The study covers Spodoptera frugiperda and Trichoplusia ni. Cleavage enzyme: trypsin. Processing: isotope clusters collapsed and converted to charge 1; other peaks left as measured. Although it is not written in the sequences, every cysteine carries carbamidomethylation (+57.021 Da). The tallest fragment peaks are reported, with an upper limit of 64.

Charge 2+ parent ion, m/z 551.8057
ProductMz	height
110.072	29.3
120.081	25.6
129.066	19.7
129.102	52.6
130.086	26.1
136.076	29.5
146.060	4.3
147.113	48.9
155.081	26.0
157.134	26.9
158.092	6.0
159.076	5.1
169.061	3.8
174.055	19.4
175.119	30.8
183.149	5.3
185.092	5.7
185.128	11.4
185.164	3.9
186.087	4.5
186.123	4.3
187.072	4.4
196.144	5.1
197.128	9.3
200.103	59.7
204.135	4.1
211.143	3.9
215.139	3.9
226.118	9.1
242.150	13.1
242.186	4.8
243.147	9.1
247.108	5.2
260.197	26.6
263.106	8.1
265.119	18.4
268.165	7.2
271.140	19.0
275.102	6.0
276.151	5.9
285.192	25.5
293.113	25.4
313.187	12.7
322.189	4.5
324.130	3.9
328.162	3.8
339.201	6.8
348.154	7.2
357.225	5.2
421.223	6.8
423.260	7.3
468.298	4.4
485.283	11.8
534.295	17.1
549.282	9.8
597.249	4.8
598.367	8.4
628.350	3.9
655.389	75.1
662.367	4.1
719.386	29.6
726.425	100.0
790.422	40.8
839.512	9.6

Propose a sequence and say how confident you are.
{"AGAIAGLQVM(ox)R": "99%"}

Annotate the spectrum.
726.43 is y7-CH4SO | 655.39 is y6-CH4SO | 200.10 is b3 | 790.42 is y7 | 175.12 is y1 | 719.39 is y6 | 285.19 is a4 | 129.07 is b2 | 242.15 is int. GAI | 313.19 is b4 | 485.28 is y4-CH4SO | 549.28 is y4 | 839.51 is y8-CH4SO | 598.37 is y5-CH4SO | 421.22 is y3 | 158.09 is y1-NH3 | 357.23 is y3-CH4SO | 662.37 is y5

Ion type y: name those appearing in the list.
y1, y3, y4, y5, y6 and y7.